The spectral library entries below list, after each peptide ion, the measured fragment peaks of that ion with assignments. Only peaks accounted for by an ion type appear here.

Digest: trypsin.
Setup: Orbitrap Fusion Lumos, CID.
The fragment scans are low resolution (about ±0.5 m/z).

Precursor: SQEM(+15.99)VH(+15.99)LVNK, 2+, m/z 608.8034
216.09;50 <b2>
261.16;80 <y2>
345.09;46 <b3>
360.22;119 <y3>
363.27;67 <y6++>
473.36;110 <y4>
599.51;1000 <prec-H2O++>
744.37;71 <b6>
745.28;33 <b6 isotope>
857.37;126 <b7>
858.33;37 <b7 isotope>
872.40;66 <y7>
956.51;149 <b8>
957.48;76 <b8 isotope>
1001.53;170 <y8>
1002.46;64 <y8 isotope>
1070.45;40 <b9>
P(correct): 85%

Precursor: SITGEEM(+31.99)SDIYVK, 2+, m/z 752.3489
246.20;21 <y2>
302.17;54 <b3>
409.25;221 <y3>
410.26;32 <y3 isotope>
470.17;48 <b5-H2O>
488.24;55 <b5>
522.26;70 <y4>
523.35;23 <y4 isotope>
599.35;31 <b6-H2O>
652.48;1000 <y11++>
724.46;63 <y6>
725.55;30 <y6 isotope>
743.24;232 <prec-H2O++>
887.46;99 <y7>
888.35;44 <y7 isotope>
964.40;32 <b9-H2O>
982.36;49 <b9>
1016.47;115 <y8>
1017.41;70 <y8 isotope>
1077.50;94 <b10-H2O>
1078.51;38 <b10-H2O isotope>
1095.48;112 <b10>
1096.51;36 <b10 isotope>
1145.46;42 <y9>
1202.52;208 <y10>
1203.54;126 <y10 isotope>
1258.48;59 <b11>
1259.50;32 <b11 isotope>
1303.55;170 <y11>
1304.56;140 <y11 isotope>
1339.51;53 <b12-H2O>
1340.48;40 <b12-H2O isotope>
1357.58;100 <b12>
1358.57;61 <b12 isotope>
P(correct): 90%

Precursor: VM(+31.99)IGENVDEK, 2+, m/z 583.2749
235.15;150 <a2>
263.12;684 <b2>
376.16;125 <b3>
391.25;130 <y3>
452.32;110 <y8++>
490.31;95 <y4>
533.81;228 <y9++>
562.22;164 <b5>
574.00;1000 <prec-H2O++>
604.29;153 <y5>
733.41;98 <y6>
790.36;541 <y7>
791.24;164 <y7 isotope>
890.45;105 <b8>
891.41;72 <b8 isotope>
903.45;994 <y8>
904.41;493 <y8 isotope>
1019.44;64 <b9>
P(correct): 90%